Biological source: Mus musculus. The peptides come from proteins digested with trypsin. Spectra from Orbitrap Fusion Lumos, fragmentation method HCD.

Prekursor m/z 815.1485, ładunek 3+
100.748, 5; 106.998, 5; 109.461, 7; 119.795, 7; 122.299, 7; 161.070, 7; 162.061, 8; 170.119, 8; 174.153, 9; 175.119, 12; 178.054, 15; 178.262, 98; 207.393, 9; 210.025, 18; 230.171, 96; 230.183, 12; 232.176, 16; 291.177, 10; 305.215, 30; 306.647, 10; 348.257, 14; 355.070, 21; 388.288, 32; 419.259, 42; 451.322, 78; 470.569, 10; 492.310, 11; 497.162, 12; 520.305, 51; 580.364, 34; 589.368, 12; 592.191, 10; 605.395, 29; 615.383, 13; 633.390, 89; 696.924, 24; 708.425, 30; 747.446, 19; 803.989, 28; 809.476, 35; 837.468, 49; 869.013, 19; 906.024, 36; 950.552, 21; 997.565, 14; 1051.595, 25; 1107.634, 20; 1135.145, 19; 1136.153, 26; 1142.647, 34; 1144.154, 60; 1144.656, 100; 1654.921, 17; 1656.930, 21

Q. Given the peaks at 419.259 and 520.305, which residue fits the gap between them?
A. The separation is 101.046, consistent with threonine (T) at residue mass 101.048.

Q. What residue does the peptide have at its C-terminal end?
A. Lysine (K)

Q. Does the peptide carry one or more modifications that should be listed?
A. Yes, this peptide carries a TMTpro tag on the N-terminus, a TMTpro tag on K6 and a TMTpro tag on K13.

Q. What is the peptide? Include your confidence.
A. [TMTpro]-NTLPTK[TMTpro]ETIEQEK[TMTpro] [0.99]

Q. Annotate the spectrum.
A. 451.322 is y1, 580.364 is y2, 708.425 is y3, 837.468 is y4, 950.552 is y5, 1051.595 is y6, 906.024 is y10++, 419.259 is b1, 520.305 is b2, 633.390 is b3, 696.924 is b7++, 747.446 is b8++, 803.989 is b9++, 615.383 is b3-H2O, 492.310 is a2, 605.395 is a3, 809.476 is parent-NH3+++, 305.215 is intact tag

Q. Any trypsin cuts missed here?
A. After K6; 1 in total.